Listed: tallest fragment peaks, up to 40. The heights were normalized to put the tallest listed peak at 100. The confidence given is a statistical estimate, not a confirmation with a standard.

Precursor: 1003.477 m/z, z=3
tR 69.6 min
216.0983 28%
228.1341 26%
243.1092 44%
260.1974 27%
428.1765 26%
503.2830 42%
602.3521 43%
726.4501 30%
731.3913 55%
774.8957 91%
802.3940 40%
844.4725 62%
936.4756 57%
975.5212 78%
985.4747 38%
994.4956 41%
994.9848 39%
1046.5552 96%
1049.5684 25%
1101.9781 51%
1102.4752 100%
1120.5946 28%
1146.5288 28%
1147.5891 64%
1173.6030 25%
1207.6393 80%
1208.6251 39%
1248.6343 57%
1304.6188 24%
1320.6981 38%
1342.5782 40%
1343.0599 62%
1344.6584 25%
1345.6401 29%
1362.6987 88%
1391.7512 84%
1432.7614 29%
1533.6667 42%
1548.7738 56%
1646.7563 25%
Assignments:
260.20  y2 +LK
503.28  y4 +DQ
602.35  y5 +V
731.39  y6 +E
844.47  y7 +L
975.52  y8 +M
1046.56  y9 +A
1147.59  y10 +T
1248.63  y11 +T
1362.70  y12 +N
802.39  b8
1146.53  b11 +TNE
1533.67  b14 +EEE
1646.76  b15 +I
216.10  int(TN)
228.13  int(IN)
ID: KDEVSGSVTNEEEEINTTAMLEVDQLK (prob. 0.99)
Formula: C124H206N32O52S; Intensity explained: 42%; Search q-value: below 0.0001; Residues the ladder does not order: K1-V8, T9-E11, D24-Q25, L26-K27

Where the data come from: The sample derives from Maribacter sp. MAR_2009_72. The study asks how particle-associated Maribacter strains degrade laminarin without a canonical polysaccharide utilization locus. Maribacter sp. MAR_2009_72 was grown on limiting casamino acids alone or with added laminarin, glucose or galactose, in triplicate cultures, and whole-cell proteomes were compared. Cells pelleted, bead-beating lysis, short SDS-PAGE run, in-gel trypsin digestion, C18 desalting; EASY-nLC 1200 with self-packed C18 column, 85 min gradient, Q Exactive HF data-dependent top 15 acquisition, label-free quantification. Conditions of this sample: strain: MAR_2009_72 (DSM 29384); material: cells; medium: HaHa_100V with 0.3 g/L casamino acids; treatment: galactose; dose: 2 g/L; time: harvest at OD600 0.25. Digestion protease: trypsin. The instrument in this experiment was Q Exactive HF; ions were fragmented by HCD.